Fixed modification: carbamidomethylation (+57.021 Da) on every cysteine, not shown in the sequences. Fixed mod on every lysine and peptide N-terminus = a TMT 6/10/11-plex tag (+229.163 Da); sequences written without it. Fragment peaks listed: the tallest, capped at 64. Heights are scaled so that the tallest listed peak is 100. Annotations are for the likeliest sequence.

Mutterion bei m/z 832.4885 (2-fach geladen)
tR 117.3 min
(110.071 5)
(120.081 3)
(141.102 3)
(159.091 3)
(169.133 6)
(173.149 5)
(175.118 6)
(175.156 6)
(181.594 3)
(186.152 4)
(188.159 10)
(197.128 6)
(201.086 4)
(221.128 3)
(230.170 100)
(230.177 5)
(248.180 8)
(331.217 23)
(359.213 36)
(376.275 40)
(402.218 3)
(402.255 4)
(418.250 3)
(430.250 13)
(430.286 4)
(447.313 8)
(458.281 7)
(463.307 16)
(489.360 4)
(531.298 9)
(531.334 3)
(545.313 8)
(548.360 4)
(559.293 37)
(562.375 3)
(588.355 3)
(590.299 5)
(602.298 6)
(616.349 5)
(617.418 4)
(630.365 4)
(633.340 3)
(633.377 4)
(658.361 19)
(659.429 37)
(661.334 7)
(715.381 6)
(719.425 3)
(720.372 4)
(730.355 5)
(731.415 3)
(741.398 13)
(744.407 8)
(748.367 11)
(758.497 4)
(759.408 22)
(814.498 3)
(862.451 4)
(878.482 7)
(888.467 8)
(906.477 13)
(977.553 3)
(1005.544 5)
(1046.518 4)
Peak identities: 376.275 (y1+ +K), 463.307 (y2+ +S), 562.375 (y3+ +V), 659.429 (y4+ +P), 758.497 (y5+ +V), 359.213 (b1+ +E), 430.250 (b2+ +A), 559.293 (b3+ +E), 658.361 (b4+ +V), 759.408 (b5+ +T), 906.477 (b6+ +F), 1005.544 (b7+ +V), 741.398 (b5-H2O+), 888.467 (b6-H2O+), 331.217 (a1+), 402.255 (a2+), 531.298 (a3+), 630.365 (a4+), 731.415 (a5+), 878.482 (a6+), 977.553 (a7+), 169.133 (int VP-CO), 197.128 (int VP), 201.086 (int AE), 120.081 (immonium F), 230.170 (tag ion)
Sequence: EAEVTFVPVSK
How sure: confident
Modified residues: only the fixed ones; Calculated mass: 1662.9598 Da; Bond coverage: 10 of 10; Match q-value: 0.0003; Measured neutral mass: 1662.962 Da; Order taken from the database: none
Likely co-fragmented peptide: EVSAQWDQLK/2 at m/z 831.47, with 458.281 (b2+), 489.360 (y2+), 545.313 (b3+), 616.349 (b4+), 617.418 (y3+), 744.407 (b5+)

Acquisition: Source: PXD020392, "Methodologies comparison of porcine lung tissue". Sample organism: Sus scrofa domesticus. The proteins underwent trypsin digestion. Acquisition details: instrument Orbitrap Fusion Lumos, fragmentation HCD.